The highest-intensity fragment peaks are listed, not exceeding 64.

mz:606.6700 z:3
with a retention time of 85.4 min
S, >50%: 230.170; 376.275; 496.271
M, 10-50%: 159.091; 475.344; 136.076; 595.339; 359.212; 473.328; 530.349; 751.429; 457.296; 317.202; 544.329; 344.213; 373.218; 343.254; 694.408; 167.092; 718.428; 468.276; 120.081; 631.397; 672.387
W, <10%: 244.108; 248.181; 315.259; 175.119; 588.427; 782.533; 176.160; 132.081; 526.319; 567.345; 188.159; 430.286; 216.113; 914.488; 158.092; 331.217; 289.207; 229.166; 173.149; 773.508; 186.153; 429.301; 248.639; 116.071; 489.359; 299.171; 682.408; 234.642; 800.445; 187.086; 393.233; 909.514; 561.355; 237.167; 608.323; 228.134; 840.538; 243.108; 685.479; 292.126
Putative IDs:
#1 [TMT6plex]-EHVVGWYSTGPK[TMT6plex]: 99%
Modifications: a TMT 6/10/11-plex tag on the N-terminus and a TMT 6/10/11-plex tag on K12; Bond coverage: 10 of 11; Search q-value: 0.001
Identified fragments: Imm-Y (136.08), Imm-W (159.09), int. GW-CO (216.11), cleaved tag (230.17), y2^2+ (237.17), int. GW (244.11), b2^2+ (248.64), a1 (331.22), b1 (359.21), y1 (376.28), a2 (468.28), y2 (473.33), b2 (496.27), y3 (530.35), a3 (567.35), b3 (595.34), y4 (631.40), b4 (694.41), y5 (718.43), b5 (751.43)

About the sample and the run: Digestion of the proteins employed trypsin. Instrument and fragmentation method: Q Exactive, HCD.